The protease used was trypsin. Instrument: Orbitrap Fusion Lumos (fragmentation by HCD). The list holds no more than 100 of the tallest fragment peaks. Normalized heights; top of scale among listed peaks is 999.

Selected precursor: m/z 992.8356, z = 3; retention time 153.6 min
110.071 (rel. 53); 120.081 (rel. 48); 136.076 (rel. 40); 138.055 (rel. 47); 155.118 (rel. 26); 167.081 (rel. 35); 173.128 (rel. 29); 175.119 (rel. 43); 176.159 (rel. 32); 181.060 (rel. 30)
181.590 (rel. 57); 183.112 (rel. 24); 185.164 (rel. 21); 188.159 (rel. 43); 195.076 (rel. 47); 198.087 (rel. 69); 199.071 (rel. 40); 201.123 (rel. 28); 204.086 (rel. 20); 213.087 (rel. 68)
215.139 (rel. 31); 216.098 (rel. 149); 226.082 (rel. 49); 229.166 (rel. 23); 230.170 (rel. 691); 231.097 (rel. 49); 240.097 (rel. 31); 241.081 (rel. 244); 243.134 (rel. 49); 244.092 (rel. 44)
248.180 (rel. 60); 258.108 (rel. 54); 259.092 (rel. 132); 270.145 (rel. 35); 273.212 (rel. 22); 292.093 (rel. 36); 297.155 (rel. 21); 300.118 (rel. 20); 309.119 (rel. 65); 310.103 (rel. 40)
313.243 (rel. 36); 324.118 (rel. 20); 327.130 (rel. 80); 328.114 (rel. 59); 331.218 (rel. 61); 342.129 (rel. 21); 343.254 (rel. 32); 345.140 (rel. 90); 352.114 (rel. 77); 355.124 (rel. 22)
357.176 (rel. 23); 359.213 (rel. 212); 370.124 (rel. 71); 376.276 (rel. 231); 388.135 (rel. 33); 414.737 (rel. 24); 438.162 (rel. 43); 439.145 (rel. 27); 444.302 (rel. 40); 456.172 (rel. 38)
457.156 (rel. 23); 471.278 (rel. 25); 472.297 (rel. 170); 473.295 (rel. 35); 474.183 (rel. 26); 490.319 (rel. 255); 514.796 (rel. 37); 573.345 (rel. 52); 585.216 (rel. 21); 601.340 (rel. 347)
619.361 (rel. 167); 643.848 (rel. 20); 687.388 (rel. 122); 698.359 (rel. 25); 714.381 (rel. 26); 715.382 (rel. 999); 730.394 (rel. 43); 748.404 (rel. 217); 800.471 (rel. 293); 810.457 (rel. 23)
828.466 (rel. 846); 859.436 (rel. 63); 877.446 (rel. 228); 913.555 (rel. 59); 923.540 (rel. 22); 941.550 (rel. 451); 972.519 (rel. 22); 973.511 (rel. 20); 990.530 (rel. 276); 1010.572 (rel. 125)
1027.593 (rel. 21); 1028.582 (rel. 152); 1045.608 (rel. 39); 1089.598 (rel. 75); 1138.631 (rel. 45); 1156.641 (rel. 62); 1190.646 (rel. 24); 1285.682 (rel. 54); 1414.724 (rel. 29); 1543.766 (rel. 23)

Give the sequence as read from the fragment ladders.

For the precursor at m/z 992.8356 in charge state 3+, the neutral mass is 2975.485 Da.

y ladder, read from the C-terminal end, beginning with water plus a proton (19.018):
y1 376.276: +357.258 = K(+229.16)
y2 490.319: +114.043 = N
y3 619.361: +129.042 = E
y4 748.404: +129.043 = E
y5 877.446: +129.042 = E
y6 990.530: +113.084 = L/I
y7 1089.598: +99.068 = V
y8 1190.646: +101.048 = T
From the last y ion up to MH+: 1785.85 = residues left unassigned

From a start of one proton (1.007), the b ions read from the N-terminal end:
b1 359.213: +358.206 = E with the terminal +229.16
b2 472.297: +113.084 = L/I
b3 601.340: +129.043 = E
b4 715.382: +114.042 = N
b5 828.466: +113.084 = L/I
b6 941.550: +113.084 = L/I
b7 1028.582: +87.032 = S
b8 1156.641: +128.059 = Q
b9 1285.682: +129.041 = E
b10 1414.724: +129.042 = E
b11 1543.766: +129.042 = E

From b 1543.766, y 1190.646 and the neutral mass: 243.09 = a gap that may be D + Q, or E + N, or G + W (this step gives no order)

That gives [TMT6plex]-ELENLLSQEEE[243.09]TVLEEENK[TMT6plex]; these steps do not settle the rest. Any L could be I.

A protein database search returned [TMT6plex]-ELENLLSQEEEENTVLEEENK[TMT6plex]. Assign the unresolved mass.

EN accounts for the 243.09 gap (calc. 243.086).
The peptide's calculated mass is 2975.486 Da.

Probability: 0.99
Peak identities:
715.38,b4+
828.47,b5+
230.17,intact tag
941.55,b6+
601.34,b3+
800.47,a5+
990.53,y6+
490.32,y2+
241.08,internal-EE-H2O
376.28,y1+
877.45,y5+
748.40,y4+
359.21,b1+
472.30,b2+
619.36,y3+
1028.58,b7+
216.10,internal-SQ
259.09,internal-EE
1010.57,b7-H2O+
687.39,a4+
345.14,internal-SQE
327.13,internal-SQE-H2O
1089.60,y7+
370.12,internal-EEE-H2O
198.09,internal-SQ-H2O
859.44,y5-H2O+
1156.64,b8+
331.22,a1+
913.56,a6+
1285.68,b9+
258.11,internal-QE
573.35,a3+
243.13,internal-LE
231.10,internal-EE-CO
226.08,internal-EN-H2O
1138.63,b8-H2O+
244.09,internal-EN
730.39,y4-H2O+
444.30,a2+
473.30,y2-NH3+
388.14,internal-EEE
215.14,internal-LE-CO
240.10,internal-QE-H2O
173.13,internal-LS-CO
1414.72,b10+
201.12,internal-LS
474.18,internal-SQEE
698.36,b4-NH3+
183.11,internal-LS-H2O
1190.65,y8+
357.18,internal-LEN
1543.77,b11+
810.46,b5-H2O+
923.54,b6-H2O+
972.52,y6-H2O+
643.85,y9-H2O++
973.51,y6-NH3+